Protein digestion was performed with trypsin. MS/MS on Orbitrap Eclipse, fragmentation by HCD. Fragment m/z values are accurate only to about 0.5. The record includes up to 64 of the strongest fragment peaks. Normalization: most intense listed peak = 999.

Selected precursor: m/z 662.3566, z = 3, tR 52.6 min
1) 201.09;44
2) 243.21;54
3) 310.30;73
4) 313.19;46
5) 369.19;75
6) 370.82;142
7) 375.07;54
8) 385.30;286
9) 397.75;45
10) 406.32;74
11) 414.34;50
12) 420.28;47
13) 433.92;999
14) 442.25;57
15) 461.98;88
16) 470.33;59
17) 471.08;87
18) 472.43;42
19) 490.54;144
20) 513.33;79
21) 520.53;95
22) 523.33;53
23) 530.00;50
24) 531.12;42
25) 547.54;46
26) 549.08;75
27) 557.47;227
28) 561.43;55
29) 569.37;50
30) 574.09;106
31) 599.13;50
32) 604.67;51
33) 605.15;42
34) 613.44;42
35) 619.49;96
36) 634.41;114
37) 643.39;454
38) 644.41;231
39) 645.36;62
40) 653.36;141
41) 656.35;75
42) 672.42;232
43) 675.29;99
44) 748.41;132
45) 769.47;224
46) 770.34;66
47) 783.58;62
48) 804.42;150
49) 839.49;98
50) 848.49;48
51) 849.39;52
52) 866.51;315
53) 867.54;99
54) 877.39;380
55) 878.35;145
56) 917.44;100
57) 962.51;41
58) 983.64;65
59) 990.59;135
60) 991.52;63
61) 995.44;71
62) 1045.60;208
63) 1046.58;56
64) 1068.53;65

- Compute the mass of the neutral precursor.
  M = (m/z − 1.00728) × 3 = 1984.048 Da.

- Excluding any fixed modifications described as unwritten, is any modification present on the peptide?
  No, none.

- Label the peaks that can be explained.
  b7++ (370.82); a4+ (414.34); b8++ (420.28); b4+ (442.25); b9-H2O++ (461.98); b9++ (471.08); y9++ (523.33); y10++ (574.09); b6+ (643.39); b6+ isotope (644.41); y5+ (675.29); y6+ (804.42); b8+ (839.49); y7+ (917.44); y9+ (1045.60); y9+ isotope (1046.58); b11+ (1068.53)

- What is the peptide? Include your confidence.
  RATISNPVTGALETVHYR 0.99

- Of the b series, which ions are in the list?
  b4, b6, b7, b8, b9 and b11.

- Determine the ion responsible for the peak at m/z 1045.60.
  Identity of m/z 1045.60: y9+ - the last 9 residues (GALETVHYR), charge 1+.